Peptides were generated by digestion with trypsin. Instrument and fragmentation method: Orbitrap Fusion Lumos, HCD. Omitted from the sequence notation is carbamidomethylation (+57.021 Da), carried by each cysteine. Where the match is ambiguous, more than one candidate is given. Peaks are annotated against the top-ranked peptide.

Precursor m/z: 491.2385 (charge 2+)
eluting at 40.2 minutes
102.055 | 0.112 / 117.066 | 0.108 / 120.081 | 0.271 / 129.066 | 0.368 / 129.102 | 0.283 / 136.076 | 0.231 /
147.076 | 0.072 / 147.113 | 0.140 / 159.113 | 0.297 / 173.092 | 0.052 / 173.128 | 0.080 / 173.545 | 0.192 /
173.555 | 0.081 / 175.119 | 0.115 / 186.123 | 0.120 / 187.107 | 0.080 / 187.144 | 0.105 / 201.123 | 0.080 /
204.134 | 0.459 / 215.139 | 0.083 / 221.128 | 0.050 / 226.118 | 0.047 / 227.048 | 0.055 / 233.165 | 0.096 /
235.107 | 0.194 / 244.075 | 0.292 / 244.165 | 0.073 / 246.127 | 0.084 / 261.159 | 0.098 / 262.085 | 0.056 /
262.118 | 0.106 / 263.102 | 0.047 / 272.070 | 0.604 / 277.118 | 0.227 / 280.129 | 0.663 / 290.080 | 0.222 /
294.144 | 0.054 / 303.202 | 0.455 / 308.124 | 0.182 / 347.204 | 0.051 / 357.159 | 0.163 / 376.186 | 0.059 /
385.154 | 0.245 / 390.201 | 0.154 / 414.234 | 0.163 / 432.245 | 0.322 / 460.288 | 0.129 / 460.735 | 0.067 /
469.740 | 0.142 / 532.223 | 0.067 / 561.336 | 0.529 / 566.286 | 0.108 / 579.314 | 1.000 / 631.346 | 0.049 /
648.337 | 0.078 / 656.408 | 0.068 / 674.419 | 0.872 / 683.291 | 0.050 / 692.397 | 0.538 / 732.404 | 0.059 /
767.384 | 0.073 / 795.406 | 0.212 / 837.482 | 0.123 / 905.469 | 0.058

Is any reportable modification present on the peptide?
None to report.

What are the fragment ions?
102.055: a1
120.081: imm(F)
129.102: y1-H2O
147.113: y1
186.123: y2-H2O
187.107: y2-NH3
204.134: y2
262.085: a2
272.070: b2-H2O
290.080: b2
303.202: y3
376.186: FEV internal
385.154: b3-H2O
390.201: IFE internal
414.234: y4-H2O
432.245: y4
532.223: b4-H2O
579.314: y5
692.397: y6

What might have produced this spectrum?
ECIFEVGK
Est. probability: 99%

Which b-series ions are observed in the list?
b2.